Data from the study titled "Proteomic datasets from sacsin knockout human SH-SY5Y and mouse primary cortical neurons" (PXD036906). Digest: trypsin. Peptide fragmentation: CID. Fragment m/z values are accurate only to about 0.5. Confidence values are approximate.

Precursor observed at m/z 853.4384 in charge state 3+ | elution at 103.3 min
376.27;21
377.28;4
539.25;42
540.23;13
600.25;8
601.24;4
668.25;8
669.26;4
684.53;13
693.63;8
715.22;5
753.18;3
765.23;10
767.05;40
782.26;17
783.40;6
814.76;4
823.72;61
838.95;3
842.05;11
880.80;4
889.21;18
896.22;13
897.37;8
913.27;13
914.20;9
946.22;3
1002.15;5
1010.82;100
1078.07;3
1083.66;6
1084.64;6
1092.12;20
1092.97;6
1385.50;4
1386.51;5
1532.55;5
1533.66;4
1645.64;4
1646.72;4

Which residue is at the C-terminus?
K, lysine.

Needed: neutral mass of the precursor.
Subtract 1.00728 from the m/z and multiply the result by 3: 2557.293 Da.

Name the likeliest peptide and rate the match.
  YPLIIDPSGQATEFIMNEYK[+229.1629] (prob. 99%)

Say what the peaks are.
y1 +K[+229.1629] at 376.27 | y2 +Y at 539.25 | y3 +E at 668.25 | y4 +N at 782.26 | y5 +M at 913.27 | b5 at 600.25 | b6 +D at 715.22 | b13++ at 693.63 | b14 +F at 1532.55 | b14++ at 767.05 | b15 +I at 1645.64 | b15++ at 823.72 | b16++ +M at 889.21 | b17++ +N at 946.22 | b18++ +E at 1010.82 | b19++ +Y at 1092.12 | y4-NH3 at 765.23 | y5-NH3 at 896.22 | y9-NH3 at 1386.51 | b13-H2O++ at 684.53 | y1 M+1 at 377.28 | y2 M+1 at 540.23 | b5 M+1 at 601.24 | y3 M+1 at 669.26 | y4 M+1 at 783.40 | y5-NH3 M+1 at 897.37 | y5 M+1 at 914.20 | b14 M+1 at 1533.66 | b15 M+1 at 1646.72